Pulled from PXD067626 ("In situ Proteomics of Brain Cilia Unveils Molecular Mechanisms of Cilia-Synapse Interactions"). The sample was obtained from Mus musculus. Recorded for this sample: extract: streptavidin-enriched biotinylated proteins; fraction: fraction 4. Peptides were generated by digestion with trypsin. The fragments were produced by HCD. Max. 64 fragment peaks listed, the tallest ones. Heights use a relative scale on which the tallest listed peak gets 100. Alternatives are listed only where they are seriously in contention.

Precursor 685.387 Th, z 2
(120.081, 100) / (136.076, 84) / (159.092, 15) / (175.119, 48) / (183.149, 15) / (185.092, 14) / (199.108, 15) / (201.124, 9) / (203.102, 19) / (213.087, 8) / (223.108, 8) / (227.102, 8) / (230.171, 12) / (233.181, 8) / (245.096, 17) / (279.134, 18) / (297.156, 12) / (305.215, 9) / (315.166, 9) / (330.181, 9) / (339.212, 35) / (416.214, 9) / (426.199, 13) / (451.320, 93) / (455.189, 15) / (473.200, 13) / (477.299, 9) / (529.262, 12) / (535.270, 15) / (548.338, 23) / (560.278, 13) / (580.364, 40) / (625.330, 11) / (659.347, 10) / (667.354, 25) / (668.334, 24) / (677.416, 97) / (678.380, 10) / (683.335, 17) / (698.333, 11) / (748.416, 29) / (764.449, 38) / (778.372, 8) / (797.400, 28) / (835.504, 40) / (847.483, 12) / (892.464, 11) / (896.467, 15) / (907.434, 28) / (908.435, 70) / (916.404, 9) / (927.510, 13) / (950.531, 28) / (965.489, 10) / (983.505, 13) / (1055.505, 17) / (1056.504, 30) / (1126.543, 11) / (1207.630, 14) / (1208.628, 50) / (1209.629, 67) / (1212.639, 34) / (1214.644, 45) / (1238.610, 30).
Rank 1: (+304.21)-DDYVVSLVR
Reliability: confident
Competing matches: none close
Chemical formula: C55[13C]7H101N13[15N]2O19
Calculated monoisotopic mass: 1368.7574 Da
Bond coverage: 7 of 8
From protein: Large ribosomal subunit protein mL39 (Mrpl39, Q9JKF7)
Location: 157-165
Taxon: Mus musculus
Observed mass: 1368.759 Da
Order not fixed by the main ion series: L7-V8
Peaks accounted for: 136.076 imm Y, 175.119 y1, 305.215 whole tag, 535.270 b2, 698.333 b3, 797.400 b4, 835.504 y7, 896.467 b5, 950.531 y8, 965.489 b6-H2O, 983.505 b6